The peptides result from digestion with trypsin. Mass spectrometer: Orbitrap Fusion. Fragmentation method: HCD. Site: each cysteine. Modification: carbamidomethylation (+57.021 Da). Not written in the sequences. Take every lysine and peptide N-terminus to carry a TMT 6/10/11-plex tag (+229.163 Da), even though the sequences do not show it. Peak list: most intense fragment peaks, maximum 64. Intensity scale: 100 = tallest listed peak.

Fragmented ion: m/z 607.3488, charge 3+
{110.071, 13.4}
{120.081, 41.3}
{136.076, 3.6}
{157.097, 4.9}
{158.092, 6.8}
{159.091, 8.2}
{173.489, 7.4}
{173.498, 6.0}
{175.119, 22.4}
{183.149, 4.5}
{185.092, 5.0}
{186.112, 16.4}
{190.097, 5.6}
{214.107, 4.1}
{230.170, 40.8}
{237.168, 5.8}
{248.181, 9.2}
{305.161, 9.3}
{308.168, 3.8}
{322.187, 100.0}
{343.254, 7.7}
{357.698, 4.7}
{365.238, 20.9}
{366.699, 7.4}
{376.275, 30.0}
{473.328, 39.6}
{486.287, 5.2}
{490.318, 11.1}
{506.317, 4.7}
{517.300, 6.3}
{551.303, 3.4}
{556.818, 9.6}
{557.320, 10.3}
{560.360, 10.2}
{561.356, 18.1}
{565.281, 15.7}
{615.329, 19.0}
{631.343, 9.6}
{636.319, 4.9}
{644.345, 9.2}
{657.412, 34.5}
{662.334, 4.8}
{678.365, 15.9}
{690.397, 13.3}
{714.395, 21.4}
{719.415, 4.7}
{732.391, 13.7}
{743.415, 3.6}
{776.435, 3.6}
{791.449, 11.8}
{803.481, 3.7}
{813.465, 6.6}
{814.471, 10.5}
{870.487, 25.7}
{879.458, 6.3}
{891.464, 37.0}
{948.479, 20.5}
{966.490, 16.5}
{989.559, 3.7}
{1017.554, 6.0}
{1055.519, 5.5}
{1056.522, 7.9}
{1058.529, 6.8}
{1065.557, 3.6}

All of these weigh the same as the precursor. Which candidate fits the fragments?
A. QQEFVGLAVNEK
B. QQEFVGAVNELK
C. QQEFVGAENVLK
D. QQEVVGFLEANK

D.

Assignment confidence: 0.99
Assignments: immonium F at 120.08, intact tag at 230.17, y1 at 376.28, b2 at 486.29, y2 at 490.32, y3 at 561.36, b3 at 615.33, y4 at 690.40, b4 at 714.40, y5 at 803.48, b5 at 813.47, b6 at 870.49, y7-H2O at 989.56, b7 at 1017.55